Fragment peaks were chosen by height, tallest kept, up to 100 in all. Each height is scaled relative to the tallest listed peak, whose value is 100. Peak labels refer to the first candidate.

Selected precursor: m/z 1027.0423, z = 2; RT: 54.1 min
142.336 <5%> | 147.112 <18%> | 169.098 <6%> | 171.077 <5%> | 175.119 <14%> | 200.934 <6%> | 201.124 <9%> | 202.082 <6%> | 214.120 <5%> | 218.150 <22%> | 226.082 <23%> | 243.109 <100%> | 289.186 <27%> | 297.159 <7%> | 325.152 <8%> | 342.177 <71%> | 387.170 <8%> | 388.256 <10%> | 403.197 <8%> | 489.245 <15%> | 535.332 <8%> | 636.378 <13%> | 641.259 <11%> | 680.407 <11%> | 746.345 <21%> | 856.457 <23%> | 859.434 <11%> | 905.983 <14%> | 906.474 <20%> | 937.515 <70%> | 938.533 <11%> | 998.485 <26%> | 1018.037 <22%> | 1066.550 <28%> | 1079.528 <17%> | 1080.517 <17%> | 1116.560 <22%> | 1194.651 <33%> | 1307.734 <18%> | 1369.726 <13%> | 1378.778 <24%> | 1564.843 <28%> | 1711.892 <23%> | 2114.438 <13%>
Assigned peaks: 147.112 y1, 201.124 y2-NH3, 218.150 y2, 226.082 b2-NH3, 243.109 b2, 289.186 y3, 325.152 b3-NH3, 342.177 b3, 388.256 y4, 403.197 internal-PGFT, 489.245 b4, 636.378 y6, 746.345 b7, 856.457 y16(2+), 859.434 b8, 905.983 y17(2+), 937.515 y9, 1018.037 prec-H2O(2+), 1066.550 y10, 1116.560 b10, 1194.651 y11, 1307.734 y12, 1378.778 y13, 1564.843 y15, 1711.892 y16
What it could be:
1) NQVFGEAIKEPGFTFVAAK - 99%
Modified residues: none
Formula: C96H145N23O27
Calculated monoisotopic mass: 2052.0680 Da
Error: +1.0 ppm
Bond coverage: 13 of 18
Protein's organism: Diaphorina citri
Order taken from the database: N1-Q2, G5-E6, P11-F13, T14-F15

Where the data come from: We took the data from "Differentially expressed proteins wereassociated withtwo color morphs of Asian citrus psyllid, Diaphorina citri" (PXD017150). Organism(s): Diaphorina citri. The protease used was trypsin. Analysis was carried out on Q Exactive.